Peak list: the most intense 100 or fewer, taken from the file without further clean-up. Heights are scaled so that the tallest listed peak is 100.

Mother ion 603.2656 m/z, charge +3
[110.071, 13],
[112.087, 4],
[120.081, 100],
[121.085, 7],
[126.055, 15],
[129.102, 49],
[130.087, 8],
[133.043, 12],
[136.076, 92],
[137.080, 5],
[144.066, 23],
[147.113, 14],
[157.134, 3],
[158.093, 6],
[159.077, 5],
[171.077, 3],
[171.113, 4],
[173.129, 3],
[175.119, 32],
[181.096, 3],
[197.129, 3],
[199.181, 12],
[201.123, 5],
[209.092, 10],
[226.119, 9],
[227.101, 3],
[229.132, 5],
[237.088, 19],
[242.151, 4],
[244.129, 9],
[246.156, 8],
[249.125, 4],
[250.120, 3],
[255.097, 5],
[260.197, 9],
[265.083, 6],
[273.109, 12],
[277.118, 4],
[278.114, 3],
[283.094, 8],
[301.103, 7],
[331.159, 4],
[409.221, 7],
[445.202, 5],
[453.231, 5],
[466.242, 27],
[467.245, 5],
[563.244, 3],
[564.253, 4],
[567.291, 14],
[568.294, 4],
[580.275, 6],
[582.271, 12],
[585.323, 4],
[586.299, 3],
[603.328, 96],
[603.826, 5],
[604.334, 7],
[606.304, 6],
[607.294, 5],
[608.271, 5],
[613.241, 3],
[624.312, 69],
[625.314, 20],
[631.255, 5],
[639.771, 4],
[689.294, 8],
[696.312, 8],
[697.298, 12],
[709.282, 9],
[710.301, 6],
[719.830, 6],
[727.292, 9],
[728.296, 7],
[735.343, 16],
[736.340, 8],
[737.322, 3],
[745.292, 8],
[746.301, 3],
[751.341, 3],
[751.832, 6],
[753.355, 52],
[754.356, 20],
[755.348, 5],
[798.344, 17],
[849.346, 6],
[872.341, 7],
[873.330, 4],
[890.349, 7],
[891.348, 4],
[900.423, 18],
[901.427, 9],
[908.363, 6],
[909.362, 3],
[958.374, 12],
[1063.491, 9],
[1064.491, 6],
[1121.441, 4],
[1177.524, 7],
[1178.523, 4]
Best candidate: (ac)-EESDKNYFEGTGYAR
Probability: 85%
Not ruled out: none in contention
Modifications: acetylation on the N-terminus
Formula: C78H110N20O30
Calculated monoisotopic mass: 1806.7697 Da
Error: +2.9 ppm
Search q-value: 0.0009
Protein match: Laminin subunit alpha-3 (LAMA3, Q16787)
Protein positions: 2596-2610
Neutral mass: 1806.775 Da
Order not shown by the fragments: E1-E2, S3-K5
Annotation: 112.087 imm. R-NH3; 120.081 imm. F; 121.085 imm. F isotope; 136.076 imm. Y; 137.080 imm. Y isotope; 144.066 a1; 158.093 y1-NH3; 159.077 internal GT; 175.119 y1; 229.132 y2-NH3; 244.129 internal DK; 246.156 y2; 249.125 internal FE-CO; 250.120 internal NY-CO; 273.109 a2; 277.118 internal FE; 278.114 internal NY; 283.094 b2-H2O; 301.103 b2; 409.221 y3; 445.202 internal SDKN; 466.242 y4; 467.245 y4 isotope; 567.291 y5; 568.294 y5 isotope; 606.304 y6-H2O; 607.294 y6-NH3; 613.241 b5-H2O; 624.312 y6; 625.314 y6 isotope; 631.255 b5; 727.292 b6-H2O; 728.296 b6-H2O isotope; 735.343 y7-H2O; 736.340 y7-H2O isotope; 745.292 b6; 746.301 b6 isotope; 753.355 y7; 754.356 y7 isotope; 890.349 b7-H2O; 891.348 b7-H2O isotope; 900.423 y8; 901.427 y8 isotope; 908.363 b7; 909.362 b7 isotope; 1063.491 y9; 1064.491 y9 isotope; 1177.524 y10; 1178.523 y10 isotope

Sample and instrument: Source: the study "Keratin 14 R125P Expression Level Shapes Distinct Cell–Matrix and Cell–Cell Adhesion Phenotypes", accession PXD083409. The origin of the sample is Homo sapiens. Recorded for this sample: material: integrin adhesion complexes from keratinocytes; time: 72 h culture; extract: DTBP-crosslinked integrin adhesion complex isolation, in-gel trypsin digestion. Digestion enzyme: trypsin. The mass spectrometer used for acquisition was Q Exactive HF.